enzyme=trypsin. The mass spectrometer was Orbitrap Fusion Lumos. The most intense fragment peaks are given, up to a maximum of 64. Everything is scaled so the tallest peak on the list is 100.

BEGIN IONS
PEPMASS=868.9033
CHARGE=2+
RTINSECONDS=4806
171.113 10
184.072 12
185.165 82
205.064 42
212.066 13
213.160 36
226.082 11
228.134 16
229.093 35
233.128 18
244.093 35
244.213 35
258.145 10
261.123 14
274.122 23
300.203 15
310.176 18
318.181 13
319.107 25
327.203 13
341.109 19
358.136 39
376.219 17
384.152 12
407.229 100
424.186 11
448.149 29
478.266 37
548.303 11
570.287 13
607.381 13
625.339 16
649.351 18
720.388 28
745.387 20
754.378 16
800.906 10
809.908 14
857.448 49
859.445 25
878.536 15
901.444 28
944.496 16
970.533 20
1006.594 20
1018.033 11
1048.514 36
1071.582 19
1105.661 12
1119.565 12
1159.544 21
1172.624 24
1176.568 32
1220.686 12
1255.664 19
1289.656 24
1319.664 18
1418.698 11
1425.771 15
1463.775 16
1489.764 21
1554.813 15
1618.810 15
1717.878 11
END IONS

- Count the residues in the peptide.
  14 amino acid residues.

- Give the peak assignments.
  310.18 is y_2, 407.23 is y_3, 478.27 is y_4, 625.34 is y_5, 754.38 is y_6, 901.44 is y_7, 1048.51 is y_8, 1176.57 is y_9, 1289.66 is y_10, 1418.70 is y_11, 205.06 is b_2, 319.11 is b_3, 448.15 is b_4, 1159.54 is y_9-NH3, 384.15 is b_4-CH4SO, 424.19 is internal FFE

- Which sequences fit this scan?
  M[+15.9949]GNELQFFEFAPYK
Conf.: 99%
Another precursor seems to contribute: VINNEFGIVEGLM[+15.9949]TTIHATTATQK/3 at m/z 868.78, with 213.16 is b_2, 327.20 is b_3, 376.22 is y_3, 548.30 is y_5, 570.29 is b_5, 649.35 is y_6, 720.39 is y_7, 857.45 is y_8, 970.53 is y_9, 1071.58 is y_10, 1172.62 is y_11, 1319.66 is y_12, 1489.76 is y_14, 1618.81 is y_15, 1717.88 is y_16